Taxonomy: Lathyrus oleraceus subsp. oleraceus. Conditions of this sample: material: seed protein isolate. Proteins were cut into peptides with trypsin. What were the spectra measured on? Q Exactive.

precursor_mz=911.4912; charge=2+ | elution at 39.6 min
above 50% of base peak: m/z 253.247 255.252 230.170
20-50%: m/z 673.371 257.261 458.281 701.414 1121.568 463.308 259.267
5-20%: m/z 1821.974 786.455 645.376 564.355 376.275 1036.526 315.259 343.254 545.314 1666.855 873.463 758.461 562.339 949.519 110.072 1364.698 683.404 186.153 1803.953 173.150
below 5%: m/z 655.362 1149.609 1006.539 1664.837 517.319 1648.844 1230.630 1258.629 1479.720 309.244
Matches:
1. [+229.1629]-LDSQIYGDHTSK[+229.1629] - secure
Modifications: a TMT 6/10/11-plex tag on the N-terminus and a TMT 6/10/11-plex tag on K12 | Calculated mass: 1820.9674 Da | Error: +0.2 ppm | Intensity explained: 59% | Measured neutral mass: 1820.968 Da | Order not fixed by the main ion series: none
Annotated peaks: 230.170: tag ion; 673.371: b4; 458.281: b2; 701.414: y4; 1121.568: b8; 463.308: y2; 1821.974: p; 786.455: b5; 645.376: a4; 564.355: y3; 376.275: y1; 1036.526: y7; 315.259: a1; 343.254: b1; 545.314: b3; 873.463: y6; 758.461: a5; 949.519: b6; 110.072: Imm-H; 1364.698: y10; 683.404: y4-H2O; 655.362: b4-H2O; 1149.609: y8; 1006.539: b7; 517.319: a3; 1230.630: a9; 1258.629: b9; 1479.720: y11